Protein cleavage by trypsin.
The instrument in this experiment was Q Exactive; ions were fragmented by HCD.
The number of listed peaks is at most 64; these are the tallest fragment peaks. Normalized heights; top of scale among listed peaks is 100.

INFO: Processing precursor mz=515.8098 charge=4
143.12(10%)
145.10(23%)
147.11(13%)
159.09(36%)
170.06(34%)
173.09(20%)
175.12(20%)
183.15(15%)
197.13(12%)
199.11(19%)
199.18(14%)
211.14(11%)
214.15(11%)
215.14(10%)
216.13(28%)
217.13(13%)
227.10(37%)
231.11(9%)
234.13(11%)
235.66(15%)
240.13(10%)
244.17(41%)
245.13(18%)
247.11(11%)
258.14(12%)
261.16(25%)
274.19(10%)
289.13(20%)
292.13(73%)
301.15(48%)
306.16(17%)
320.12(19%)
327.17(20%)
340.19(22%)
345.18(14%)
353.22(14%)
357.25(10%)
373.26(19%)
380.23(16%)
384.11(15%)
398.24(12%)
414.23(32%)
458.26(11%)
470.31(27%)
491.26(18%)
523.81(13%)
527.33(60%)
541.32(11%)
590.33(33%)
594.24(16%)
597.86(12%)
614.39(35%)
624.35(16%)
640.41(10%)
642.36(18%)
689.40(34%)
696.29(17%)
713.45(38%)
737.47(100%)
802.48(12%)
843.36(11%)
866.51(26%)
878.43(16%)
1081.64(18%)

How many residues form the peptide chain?
Number of residues: 19.

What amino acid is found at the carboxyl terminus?
Arginine, written R.

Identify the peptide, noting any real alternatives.
TAQILPEIISKEPLGPVVR, very strong

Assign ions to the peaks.
145.10,a2+
173.09,b2+
175.12,y1+
235.66,y4++
274.19,y2+
301.15,b3+
327.17,int(SKE-H2O)
340.19,int(LPE)
345.18,int(SKE)
353.22,int(GPVV)
373.26,y3+
414.23,b4+
458.26,int(ISKE)
470.31,y4+
541.32,y10++
597.86,b11++
640.41,y6+
737.47,y7+
1081.64,y10+